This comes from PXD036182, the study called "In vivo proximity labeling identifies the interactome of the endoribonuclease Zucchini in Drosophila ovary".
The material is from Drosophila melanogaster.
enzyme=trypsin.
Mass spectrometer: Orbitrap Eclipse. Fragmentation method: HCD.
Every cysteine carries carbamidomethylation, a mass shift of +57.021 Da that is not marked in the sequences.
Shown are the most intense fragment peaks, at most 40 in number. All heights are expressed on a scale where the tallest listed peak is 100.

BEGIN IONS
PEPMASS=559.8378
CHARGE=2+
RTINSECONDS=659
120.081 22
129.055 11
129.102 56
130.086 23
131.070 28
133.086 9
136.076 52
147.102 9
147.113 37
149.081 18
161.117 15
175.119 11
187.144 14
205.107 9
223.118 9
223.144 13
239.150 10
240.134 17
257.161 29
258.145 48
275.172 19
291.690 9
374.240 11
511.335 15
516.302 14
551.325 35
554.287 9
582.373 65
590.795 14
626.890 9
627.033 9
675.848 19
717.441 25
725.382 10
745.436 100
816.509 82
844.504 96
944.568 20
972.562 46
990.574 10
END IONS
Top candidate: RLIQAYVQK - 0.99
Formula: C51H87N15O13 | Calculated mass: 1117.6608 Da | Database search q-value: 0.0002 | Neutral mass: 1117.661 Da
Peak annotations: [(129.10, "y1-H2O"), (130.09, "y1-NH3"), (136.08, "Imm-Y"), (147.11, "y1"), (257.16, "y2-H2O"), (258.15, "y2-NH3"), (275.17, "y2"), (291.69, "b5++"), (374.24, "y3"), (511.34, "b4"), (551.33, "parent-NH3++"), (582.37, "b5"), (717.44, "a6"), (745.44, "b6"), (816.51, "a7"), (844.50, "b7"), (944.57, "a8"), (972.56, "b8")]